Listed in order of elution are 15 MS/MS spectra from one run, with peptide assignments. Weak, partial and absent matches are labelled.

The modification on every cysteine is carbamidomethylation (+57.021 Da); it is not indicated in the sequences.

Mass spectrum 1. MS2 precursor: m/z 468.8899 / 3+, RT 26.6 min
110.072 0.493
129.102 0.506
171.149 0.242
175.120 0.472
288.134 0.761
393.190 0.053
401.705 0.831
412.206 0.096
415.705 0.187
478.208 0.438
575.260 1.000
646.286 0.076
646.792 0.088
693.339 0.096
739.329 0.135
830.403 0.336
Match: INDRHGHPMGDR (fairly high, 90%)
Modified residues: none
Molecular formula: C56H89N23O18S
Neutral mass: 1403.648 Da
Annotated peaks:
y1: 175.120
y4: 478.208
y5: 575.260
y5 2+: 288.134
y11 2+: 646.286
b6: 693.339
b7: 830.403
b7 2+: 415.705
immonium H: 110.072
y11 2+ isotope: 646.792

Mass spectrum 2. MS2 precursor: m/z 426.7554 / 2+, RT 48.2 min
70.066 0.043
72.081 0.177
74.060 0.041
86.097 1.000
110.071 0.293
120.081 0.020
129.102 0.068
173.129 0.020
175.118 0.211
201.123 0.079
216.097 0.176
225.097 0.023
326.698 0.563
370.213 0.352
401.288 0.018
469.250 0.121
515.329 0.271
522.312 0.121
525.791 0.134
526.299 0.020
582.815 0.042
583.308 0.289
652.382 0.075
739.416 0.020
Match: LSHNILR (high, 99%)
Modified residues: none
Molecular formula: C37H65N13O10
Neutral mass: 851.496 Da
Annotated peaks:
y1: 175.118
y3: 401.288
y4: 515.329
y5: 652.382
y5 2+: 326.698
y6: 739.416
y6 2+: 370.213
b2: 201.123
a2: 173.129
SH internal: 225.097
immonium L/I: 86.097
immonium H: 110.071

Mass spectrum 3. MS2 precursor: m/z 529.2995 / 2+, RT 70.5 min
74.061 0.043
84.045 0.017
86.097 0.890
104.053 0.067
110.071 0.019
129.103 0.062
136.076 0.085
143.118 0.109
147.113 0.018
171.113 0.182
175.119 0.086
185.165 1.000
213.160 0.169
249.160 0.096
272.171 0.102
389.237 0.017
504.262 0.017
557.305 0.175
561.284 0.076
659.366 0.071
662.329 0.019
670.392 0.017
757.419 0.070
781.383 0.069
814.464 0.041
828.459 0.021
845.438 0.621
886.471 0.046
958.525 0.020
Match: VIGEGNVIEK (high, 98%)
Modified residues: none
Molecular formula: C46H80N12O16
Neutral mass: 1056.584 Da
Annotated peaks:
y1: 147.113
y3: 389.237
y6: 659.366
y8: 845.438
y9: 958.525
b2: 213.160
y1-H2O: 129.103
a2: 185.165
IG-CO internal: 143.118
IG internal: 171.113
immonium E-H2O: 84.045
immonium L/I: 86.097

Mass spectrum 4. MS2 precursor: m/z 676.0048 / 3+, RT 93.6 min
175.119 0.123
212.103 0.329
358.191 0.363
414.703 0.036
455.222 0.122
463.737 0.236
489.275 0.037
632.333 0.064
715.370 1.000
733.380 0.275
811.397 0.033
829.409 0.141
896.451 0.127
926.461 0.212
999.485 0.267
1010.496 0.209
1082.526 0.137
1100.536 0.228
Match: AAVSFHGTLDTPNPEDAKR (fairly high, 90%)
Modified residues: none
Molecular formula: C87H136N26O30
Neutral mass: 2024.993 Da
Annotated peaks:
y1: 175.119
y4: 489.275
y6: 715.370
y6 2+: 358.191
y7: 829.409
y8: 926.461
y8 2+: 463.737
b10: 999.485
b11: 1100.536
y7-H2O: 811.397
y8-NH3 2+: 455.222
y9-NH3: 1010.496
b11-H2O: 1082.526
PN internal: 212.103

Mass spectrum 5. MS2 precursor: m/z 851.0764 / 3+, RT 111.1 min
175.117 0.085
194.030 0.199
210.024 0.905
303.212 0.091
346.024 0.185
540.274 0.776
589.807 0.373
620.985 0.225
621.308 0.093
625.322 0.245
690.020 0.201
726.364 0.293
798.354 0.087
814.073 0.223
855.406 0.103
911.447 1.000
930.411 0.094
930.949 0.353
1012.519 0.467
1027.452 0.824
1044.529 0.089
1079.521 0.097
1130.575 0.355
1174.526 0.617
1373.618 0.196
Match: YFAHHAALPAVAQFGDEGAANHTR (fairly high, 90%)
Modified residues: none
Molecular formula: C114H163N35O33
Neutral mass: 2550.207 Da
Annotated peaks:
y1: 175.117
y7: 726.364
y8: 855.406
y10: 1027.452
y11: 1174.526
y13: 1373.618
b7: 798.354
b8: 911.447
b10: 1079.521
b10 2+: 540.274
b11 2+: 589.807
b12 2+: 625.322

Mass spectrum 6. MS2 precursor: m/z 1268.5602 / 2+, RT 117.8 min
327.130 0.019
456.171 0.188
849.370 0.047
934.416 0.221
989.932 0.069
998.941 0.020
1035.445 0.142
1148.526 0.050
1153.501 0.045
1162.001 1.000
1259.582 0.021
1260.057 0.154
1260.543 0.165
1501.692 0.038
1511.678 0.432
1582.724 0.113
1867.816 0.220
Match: NVPNDEPGMAPHEIWSNESQER (fairly high, 90%)
Modified residues: none
Molecular formula: C106H158N32O39S
Neutral mass: 2535.106 Da
Annotated peaks:
y7: 849.370
y8: 1035.445
y9: 1148.526
y12: 1511.678
y13: 1582.724
y16: 1867.816
y16 2+: 934.416
y17 2+: 998.941
y20 2+: 1162.001
b14: 1501.692
y10-H2O: 1259.582
y10-NH3: 1260.543
y17-H2O 2+: 989.932
y20-NH3 2+: 1153.501
prec-NH3 2+: 1260.057
PND internal: 327.130
PNDE internal: 456.171

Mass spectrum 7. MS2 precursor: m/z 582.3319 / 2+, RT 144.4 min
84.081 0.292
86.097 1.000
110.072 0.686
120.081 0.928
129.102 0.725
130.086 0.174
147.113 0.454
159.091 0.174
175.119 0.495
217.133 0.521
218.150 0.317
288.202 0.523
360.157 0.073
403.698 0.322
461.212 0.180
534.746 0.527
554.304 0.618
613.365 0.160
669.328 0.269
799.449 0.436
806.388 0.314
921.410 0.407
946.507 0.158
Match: RITELWFAK (high, 98%)
Modified residues: none
Molecular formula: C56H86N14O13
Neutral mass: 1162.649 Da
Annotated peaks:
y1: 147.113
y2: 218.150
b5: 613.365
b6: 799.449
b7: 946.507
y1-H2O: 129.102
y1-NH3: 130.086
immonium K-NH3: 84.081
immonium L/I: 86.097
immonium F: 120.081
immonium W: 159.091

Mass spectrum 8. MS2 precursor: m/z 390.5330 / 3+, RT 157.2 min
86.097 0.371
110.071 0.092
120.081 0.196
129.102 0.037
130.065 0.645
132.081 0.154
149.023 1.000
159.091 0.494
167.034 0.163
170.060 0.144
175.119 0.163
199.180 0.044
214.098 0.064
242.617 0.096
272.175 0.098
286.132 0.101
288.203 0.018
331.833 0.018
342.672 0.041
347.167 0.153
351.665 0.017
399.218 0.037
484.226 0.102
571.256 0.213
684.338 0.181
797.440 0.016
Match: WWLLSHGDR (high, 99%)
Modified residues: none
Molecular formula: C55H76N16O13
Neutral mass: 1168.577 Da
Annotated peaks:
y1: 175.119
y3: 347.167
y4: 484.226
y4 2+: 242.617
y5: 571.256
y5 2+: 286.132
y6: 684.338
y6 2+: 342.672
y7 2+: 399.218
immonium L/I: 86.097
immonium H: 110.071
immonium W: 159.091

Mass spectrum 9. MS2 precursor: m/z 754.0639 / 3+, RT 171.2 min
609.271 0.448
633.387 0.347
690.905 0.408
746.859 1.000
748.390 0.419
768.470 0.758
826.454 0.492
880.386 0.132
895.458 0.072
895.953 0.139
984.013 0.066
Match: HRAEDAAEDRILDALLPQAR (fairly high, 90%)
Modified residues: none
Molecular formula: C95H158N32O32
Neutral mass: 2259.170 Da
Annotated peaks:
y7: 768.470
y11 2+: 633.387
y12 2+: 690.905
y15 2+: 826.454
y18 2+: 984.013
b5: 609.271
b8: 880.386
b13 2+: 746.859
b16 2+: 895.458
prec-NH3 3+: 748.390
b16 2+ isotope: 895.953

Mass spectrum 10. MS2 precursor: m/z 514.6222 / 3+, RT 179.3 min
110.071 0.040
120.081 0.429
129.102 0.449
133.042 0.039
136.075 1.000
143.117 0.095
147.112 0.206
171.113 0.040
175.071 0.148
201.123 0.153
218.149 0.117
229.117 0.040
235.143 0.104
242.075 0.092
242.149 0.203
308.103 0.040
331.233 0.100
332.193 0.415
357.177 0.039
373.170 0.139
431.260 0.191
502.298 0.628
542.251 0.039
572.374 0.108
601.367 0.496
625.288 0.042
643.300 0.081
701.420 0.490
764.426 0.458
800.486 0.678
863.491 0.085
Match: LQANDTVVEQLLAK (high, 99%)
Modified residues: none
Molecular formula: C67H116N18O23
Neutral mass: 1540.845 Da
Annotated peaks:
y1: 147.112
y2: 218.149
y3: 331.233
y5: 572.374
y6: 701.420
y7: 800.486
b2: 242.149
b5: 542.251
b6: 643.300
y1-H2O: 129.102
y2-NH3: 201.123
b6-H2O: 625.288
VEQ internal: 357.177
Probable second peptide in the scan: DSGIFCVYVAVGQK (3+, m/z 514.93): y3 332.193, b4 373.170, y4 431.260, y5 502.298, y6 601.367, y7 764.426, y8 863.491

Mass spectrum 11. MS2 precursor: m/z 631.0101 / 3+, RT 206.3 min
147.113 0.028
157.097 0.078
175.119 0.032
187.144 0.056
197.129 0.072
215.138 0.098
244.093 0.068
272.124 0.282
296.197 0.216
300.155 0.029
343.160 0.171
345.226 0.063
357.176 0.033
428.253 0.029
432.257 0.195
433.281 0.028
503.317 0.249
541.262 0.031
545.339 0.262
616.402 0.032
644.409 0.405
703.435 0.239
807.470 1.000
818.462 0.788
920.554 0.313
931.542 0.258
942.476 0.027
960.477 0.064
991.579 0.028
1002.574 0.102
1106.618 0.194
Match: LTVFGQDQAIDSLATAIK (fairly high, 90%)
Modified residues: none
Molecular formula: C84H139N21O28
Neutral mass: 1890.008 Da
Annotated peaks:
y1: 147.113
y5: 503.317
y6: 616.402
y7: 703.435
y8: 818.462
y9: 931.542
y10: 1002.574
b2: 215.138
b9: 960.477
b2-H2O: 197.129
b3-H2O: 296.197
b9-H2O: 942.476
a2: 187.144
QD internal: 244.093
AID internal: 300.155
Probable second peptide in the scan: GVDALYVLSGLR (2+, m/z 631.86): b2 157.097, y1 175.119, b3 272.124, b4 343.160, y3 345.226, y4 432.257, y5 545.339, y6 644.409, y7 807.470, y8 920.554, y10 1106.618

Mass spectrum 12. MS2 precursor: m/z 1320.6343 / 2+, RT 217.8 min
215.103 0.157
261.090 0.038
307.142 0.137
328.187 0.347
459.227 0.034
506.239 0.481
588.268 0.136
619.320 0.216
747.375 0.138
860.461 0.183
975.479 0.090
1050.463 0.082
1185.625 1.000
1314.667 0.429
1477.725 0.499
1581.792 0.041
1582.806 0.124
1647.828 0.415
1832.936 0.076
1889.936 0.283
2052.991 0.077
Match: DVLMEYGGQGLYEPLDLQIAQCK (high, 99%)
Modified residues: only the fixed ones
Molecular formula: C116H182N28O38S2
Neutral mass: 2639.254 Da
Annotated peaks:
y2: 307.142
y4: 506.239
y5: 619.320
y6: 747.375
y7: 860.461
y8: 975.479
y10: 1185.625
y11: 1314.667
y12: 1477.725
y14: 1647.828
y16: 1832.936
y17: 1889.936
y18: 2052.991
b2: 215.103
b3: 328.187
b4: 459.227
b5: 588.268
b10: 1050.463
ME internal: 261.090

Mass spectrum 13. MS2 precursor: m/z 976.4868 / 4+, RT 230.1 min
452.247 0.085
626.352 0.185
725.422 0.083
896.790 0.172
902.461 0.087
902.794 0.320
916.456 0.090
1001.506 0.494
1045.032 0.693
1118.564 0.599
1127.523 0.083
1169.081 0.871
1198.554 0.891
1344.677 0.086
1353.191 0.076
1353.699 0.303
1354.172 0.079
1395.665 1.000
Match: LVGEQVVDGDDAPGTLTFSGISVLHPALFEGCQAGAFK (fairly high, 90%)
Modified residues: only the fixed ones
Molecular formula: C174H268N44O56S
Neutral mass: 3901.918 Da
Annotated peaks:
y13: 1395.665
y17 2+: 916.456
y19 2+: 1001.506
y20 2+: 1045.032
y21 2+: 1118.564
y22 2+: 1169.081
y26 2+: 1353.191
y26 3+: 902.461
b6: 626.352
b7: 725.422
b11: 1127.523
b12: 1198.554
y26-NH3 2+: 1344.677

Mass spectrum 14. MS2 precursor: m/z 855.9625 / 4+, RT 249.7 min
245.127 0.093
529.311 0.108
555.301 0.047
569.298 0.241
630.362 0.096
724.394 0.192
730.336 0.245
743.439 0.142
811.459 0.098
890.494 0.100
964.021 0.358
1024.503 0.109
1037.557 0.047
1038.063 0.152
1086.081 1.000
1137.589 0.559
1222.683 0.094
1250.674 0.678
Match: ADGLERVPEGLLPFFGTPVHAFDLVLTPERK (fairly high, 90%)
Modified residues: none
Molecular formula: C159H246N40O44
Neutral mass: 3419.821 Da
Annotated peaks:
y4: 529.311
y5: 630.362
y6: 743.439
y14 2+: 811.459
y16 2+: 890.494
y17 2+: 964.021
y18 2+: 1037.557
y19 2+: 1086.081
y19 3+: 724.394
b10: 1024.503
b11: 1137.589
b11 2+: 569.298
b12: 1250.674
a12: 1222.683
PF internal: 245.127

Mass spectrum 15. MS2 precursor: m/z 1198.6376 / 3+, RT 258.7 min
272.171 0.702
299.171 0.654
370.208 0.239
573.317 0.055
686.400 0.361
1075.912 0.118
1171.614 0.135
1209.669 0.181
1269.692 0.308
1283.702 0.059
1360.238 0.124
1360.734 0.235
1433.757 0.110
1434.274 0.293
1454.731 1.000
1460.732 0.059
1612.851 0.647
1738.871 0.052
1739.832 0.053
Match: VAQAPNFFSNTPLVLALDKLPADEGAIDLPGLMR (low, 60%)
Neutral mass: 3592.891 Da
Annotated peaks:
y5: 573.317
y6: 686.400
y11: 1171.614
y14: 1454.731
y26 2+: 1360.238
y27 2+: 1433.757
y30 2+: 1612.851
b3: 299.171
b4: 370.208
y26 2+ isotope: 1360.734

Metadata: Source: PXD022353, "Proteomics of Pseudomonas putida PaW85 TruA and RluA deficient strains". Derived from Pseudomonas putida KT2440. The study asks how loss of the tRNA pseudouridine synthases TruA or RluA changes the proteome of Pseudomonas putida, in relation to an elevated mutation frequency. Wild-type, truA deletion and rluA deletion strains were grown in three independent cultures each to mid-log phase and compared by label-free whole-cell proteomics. The proteins had been digested by trypsin. Instrument | LTQ Orbitrap XL.